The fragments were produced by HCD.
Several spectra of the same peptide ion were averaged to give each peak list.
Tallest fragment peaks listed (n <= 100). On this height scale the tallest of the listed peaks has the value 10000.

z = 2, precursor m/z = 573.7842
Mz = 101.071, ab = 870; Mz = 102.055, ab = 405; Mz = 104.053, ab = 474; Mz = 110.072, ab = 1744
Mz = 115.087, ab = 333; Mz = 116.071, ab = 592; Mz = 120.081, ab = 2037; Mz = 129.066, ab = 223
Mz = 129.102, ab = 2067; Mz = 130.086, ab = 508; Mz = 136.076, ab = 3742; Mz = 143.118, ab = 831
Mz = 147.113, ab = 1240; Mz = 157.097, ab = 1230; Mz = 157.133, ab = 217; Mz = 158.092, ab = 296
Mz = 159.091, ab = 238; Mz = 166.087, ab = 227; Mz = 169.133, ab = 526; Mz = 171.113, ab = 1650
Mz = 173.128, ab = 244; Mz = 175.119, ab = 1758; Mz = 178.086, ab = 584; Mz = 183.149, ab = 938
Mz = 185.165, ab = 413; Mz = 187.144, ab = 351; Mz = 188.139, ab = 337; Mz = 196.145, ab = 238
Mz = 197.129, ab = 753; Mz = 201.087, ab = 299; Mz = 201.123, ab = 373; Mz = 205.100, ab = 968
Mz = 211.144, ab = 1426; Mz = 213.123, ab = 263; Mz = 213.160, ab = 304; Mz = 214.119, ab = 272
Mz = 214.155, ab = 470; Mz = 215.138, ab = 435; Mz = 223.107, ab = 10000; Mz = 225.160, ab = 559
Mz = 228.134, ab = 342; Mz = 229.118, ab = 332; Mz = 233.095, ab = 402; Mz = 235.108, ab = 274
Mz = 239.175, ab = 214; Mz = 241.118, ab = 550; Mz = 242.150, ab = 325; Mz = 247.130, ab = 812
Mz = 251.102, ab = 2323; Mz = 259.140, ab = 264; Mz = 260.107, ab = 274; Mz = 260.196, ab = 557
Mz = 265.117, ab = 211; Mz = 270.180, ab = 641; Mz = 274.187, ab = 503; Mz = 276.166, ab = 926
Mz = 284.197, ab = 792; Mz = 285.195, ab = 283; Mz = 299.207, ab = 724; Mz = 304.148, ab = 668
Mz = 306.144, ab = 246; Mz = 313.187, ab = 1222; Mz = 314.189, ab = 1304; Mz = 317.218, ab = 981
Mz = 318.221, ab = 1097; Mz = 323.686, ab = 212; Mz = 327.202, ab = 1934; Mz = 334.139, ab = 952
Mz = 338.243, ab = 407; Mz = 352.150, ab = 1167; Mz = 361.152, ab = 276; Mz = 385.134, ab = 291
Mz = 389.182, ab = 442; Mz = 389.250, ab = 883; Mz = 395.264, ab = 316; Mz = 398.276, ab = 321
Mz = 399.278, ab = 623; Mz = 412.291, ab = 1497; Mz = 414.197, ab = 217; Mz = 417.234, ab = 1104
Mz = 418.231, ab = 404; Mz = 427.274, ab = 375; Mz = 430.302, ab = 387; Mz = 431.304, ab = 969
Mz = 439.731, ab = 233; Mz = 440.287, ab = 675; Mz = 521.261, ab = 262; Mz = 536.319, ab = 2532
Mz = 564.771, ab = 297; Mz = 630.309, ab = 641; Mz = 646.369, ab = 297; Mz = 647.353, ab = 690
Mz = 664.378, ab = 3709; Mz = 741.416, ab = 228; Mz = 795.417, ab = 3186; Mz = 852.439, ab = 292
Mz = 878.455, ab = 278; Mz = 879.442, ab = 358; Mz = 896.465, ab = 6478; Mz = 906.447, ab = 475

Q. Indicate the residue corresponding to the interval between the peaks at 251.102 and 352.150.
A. Difference 101.048, in line with threonine (T) (residue mass 101.048).

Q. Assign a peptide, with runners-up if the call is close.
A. SYTMQFLTR (prob. 99%)

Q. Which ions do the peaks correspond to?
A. a2+ (223.11), y7+ (896.47), immonium Y (136.08), y5+ (664.38), y6+ (795.42), y4+ (536.32), b2+ (251.10), immonium F (120.08), y1+ (175.12), b3+ (352.15), internal TM-CO (205.10), b3-H2O+ (334.14), y2+ (276.17), y3+ (389.25), immonium Q (101.07), internal LT-H2O (197.13), y5-NH3+ (647.35), immonium M (104.05), internal LT (215.14), internal TM (233.10), y7-NH3+ (879.44), internal LT-CO (187.14), y5-H2O+ (646.37), y1-NH3+ (158.09), y7-H2O+ (878.46), internal TMQ (361.15), internal MQ (260.11), y2-NH3+ (259.14), y8-H2O++ (521.26), y7-H2O++ (439.73), y5-H2O++ (323.69), internal YT (265.12)